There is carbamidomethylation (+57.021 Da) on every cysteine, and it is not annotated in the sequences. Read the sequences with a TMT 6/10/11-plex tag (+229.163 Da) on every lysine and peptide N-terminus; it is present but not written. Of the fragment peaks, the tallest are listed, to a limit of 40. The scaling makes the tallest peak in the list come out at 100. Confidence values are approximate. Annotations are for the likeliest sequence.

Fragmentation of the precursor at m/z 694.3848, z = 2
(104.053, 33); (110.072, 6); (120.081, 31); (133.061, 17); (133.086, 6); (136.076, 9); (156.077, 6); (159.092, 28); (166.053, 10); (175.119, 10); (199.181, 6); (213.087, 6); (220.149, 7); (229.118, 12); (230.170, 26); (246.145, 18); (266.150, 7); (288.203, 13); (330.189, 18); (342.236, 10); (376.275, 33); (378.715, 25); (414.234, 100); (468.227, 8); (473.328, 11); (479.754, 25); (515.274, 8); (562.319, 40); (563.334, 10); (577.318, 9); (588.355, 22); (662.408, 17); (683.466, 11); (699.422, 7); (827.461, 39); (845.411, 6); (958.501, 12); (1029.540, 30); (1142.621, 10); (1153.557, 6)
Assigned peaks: 104.053 (imm M), 120.081 (imm F), 133.061 (y1), 229.118 (y2-NH3), 230.170 (intact tag), 246.145 (y2), 266.150 (internal PPA), 468.227 (internal PPAMA), 562.319 (b3), 827.461 (b6), 958.501 (b7), 1029.540 (b8), 1142.621 (b9)
Shortlist:
#1 FANPPAMALLN [0.99]
Modified residues: only the fixed ones | Elemental formula: C61[13C]4H103N14[15N]O16S | Calculated mass: 1386.7532 Da | Error: +1.3 ppm | Explained intensity: 40% | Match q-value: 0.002 | Observed mass: 1386.755 Da | Peptide ends: one end was not made by the enzyme | Stretches of unproven order: F1-N3, P4-A6

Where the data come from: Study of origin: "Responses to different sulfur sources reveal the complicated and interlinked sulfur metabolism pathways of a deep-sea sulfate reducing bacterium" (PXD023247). The sample derives from Oceanidesulfovibrio marinus. Experimental condition: run type: fraction series; strain: CS1; material: cells. Proteins were subjected to digestion with trypsin. Spectra were recorded on Q Exactive Plus using HCD fragmentation.